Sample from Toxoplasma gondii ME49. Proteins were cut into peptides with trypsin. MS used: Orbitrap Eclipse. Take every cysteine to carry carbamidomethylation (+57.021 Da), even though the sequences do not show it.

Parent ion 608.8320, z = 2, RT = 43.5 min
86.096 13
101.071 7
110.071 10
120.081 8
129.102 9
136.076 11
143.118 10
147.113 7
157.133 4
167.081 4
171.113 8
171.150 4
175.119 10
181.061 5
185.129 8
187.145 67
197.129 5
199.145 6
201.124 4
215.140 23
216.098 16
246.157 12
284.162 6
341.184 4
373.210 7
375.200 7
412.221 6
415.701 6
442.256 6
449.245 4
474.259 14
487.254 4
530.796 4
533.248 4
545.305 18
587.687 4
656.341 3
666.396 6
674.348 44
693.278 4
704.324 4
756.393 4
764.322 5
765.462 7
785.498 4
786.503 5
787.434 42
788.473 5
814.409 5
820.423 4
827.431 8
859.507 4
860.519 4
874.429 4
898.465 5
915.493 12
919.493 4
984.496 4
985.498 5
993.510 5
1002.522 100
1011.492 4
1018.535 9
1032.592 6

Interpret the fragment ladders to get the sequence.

The precursor m/z of 608.8320 at charge 2+ translates to a neutral mass of 1215.649 Da.

The y ions, taken from the C-terminus, build up from water plus a proton (19.018):
y1 175.119: +156.101 = R
y2 246.157: +71.038 = A
y3 375.200: +129.043 = E
y5 545.305: +170.105 = a gap that may be A + V, or G + L/I (this step gives no order)
y6 674.348: +129.043 = E
y7 787.434: +113.086 = L/I
y8 915.493: +128.059 = Q
y9 1002.522: +87.029 = S
Gap from the last y ion to MH+: 214.13 = a gap that may be L/I + T (this step gives no order)

Combined: [gap 214.13]SQLE[gap 170.105]EAR. These steps give only the mass of each gap. Leu and Ile weigh the same, so both are written L.

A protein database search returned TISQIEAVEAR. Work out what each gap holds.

The gap of 214.13 is TI, calculated 214.132.
The gap of 170.105 is AV, calculated 170.106.
Calculated mass 1215.646 Da; observed 1215.649 Da.

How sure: very strong, 99%
Ion assignments:
175.119,y1
246.157,y2
375.200,y3
545.305,y5
674.348,y6
787.434,y7
915.493,y8
1002.522,y9
215.140,b2
656.341,y6-H2O
898.465,y8-NH3
449.245,y8-H2O++
985.498,y9-NH3
197.129,b2-H2O
284.162,b3-H2O
412.221,b4-H2O
187.145,a2
143.118,int. AV-CO
171.113,int. AV
201.124,int. IS
216.098,int. SQ
86.096,Imm-L/I
101.071,Imm-Q